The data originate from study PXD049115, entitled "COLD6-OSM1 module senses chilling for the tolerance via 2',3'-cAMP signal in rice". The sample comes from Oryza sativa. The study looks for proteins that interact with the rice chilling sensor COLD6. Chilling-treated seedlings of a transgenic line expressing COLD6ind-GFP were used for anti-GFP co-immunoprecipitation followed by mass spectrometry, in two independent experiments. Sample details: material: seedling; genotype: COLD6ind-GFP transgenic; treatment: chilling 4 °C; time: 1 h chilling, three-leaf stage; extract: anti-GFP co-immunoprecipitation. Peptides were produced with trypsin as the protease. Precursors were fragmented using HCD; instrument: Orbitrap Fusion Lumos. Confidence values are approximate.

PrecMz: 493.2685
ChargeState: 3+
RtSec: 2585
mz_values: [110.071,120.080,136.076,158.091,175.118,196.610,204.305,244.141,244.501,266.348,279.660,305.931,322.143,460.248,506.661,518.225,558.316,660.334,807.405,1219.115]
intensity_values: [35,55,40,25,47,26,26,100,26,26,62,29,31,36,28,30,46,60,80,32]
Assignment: HIVHALFAEVADR - 99%
Modifications: none
Calculated mass: 1476.7837 Da
Precursor mass error: -0.1 ppm
Intensity explained: 65%
Cleavages seen: 6 of 12
Measured neutral mass: 1476.784 Da
Residues whose order the peaks leave open: H1-H4, A8-E9, V10-D12
Ions assigned: 175.118 (y1); 460.248 (y4); 660.334 (y6); 807.405 (y7); 244.141 (b4^2); 558.316 (b5); 279.660 (b5^2); 158.091 (y1-NH3); 110.071 (imm. H); 120.080 (imm. F)